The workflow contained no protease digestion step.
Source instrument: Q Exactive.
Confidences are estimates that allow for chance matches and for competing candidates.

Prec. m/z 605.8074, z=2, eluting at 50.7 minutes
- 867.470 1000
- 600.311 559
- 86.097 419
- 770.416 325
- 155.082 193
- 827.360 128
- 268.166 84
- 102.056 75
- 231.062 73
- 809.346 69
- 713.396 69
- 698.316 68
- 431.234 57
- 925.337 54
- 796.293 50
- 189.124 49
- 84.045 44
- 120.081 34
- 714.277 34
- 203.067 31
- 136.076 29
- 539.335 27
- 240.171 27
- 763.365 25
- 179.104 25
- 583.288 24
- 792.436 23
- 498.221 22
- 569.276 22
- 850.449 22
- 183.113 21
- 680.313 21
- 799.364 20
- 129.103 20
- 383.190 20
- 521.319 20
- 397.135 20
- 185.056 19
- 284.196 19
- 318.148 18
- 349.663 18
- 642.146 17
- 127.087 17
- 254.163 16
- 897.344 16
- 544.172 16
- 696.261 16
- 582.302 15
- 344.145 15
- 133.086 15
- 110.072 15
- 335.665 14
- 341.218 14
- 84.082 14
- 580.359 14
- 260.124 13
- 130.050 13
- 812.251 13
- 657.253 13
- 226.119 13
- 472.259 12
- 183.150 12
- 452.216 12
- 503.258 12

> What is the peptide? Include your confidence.
DDIPGLPRSPSG
Posterior probability: 0.99

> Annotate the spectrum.
- y(9), 867.470
- y(6), 600.311
- imm(L/I), 86.097
- y(8), 770.416
- internal PG, 155.082
- internal IPG, 268.166
- b(2), 231.062
- y(7), 713.396
- a(2), 203.067
- y(6)-17, 583.288
- b(5), 498.221
- y(9)-17, 850.449
- internal DIPG, 383.190
- internal PGLPR, 521.319
- internal PG-28, 127.087
- internal PR, 254.163
- y(6)-18, 582.302
- b(3), 344.145
- y(3), 260.124
- y(5), 503.258

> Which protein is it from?
Ameloblastin (AMBN, Q9NP70), residues 359 to 370.

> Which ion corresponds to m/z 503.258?
The ion at m/z 503.258 is y(5), corresponding to the last 5 residues (RSPSG), charge 1+.

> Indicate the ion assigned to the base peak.
m/z: 867.470 | Ion: y(9) | Description: the last 9 residues (PGLPRSPSG), charge 1+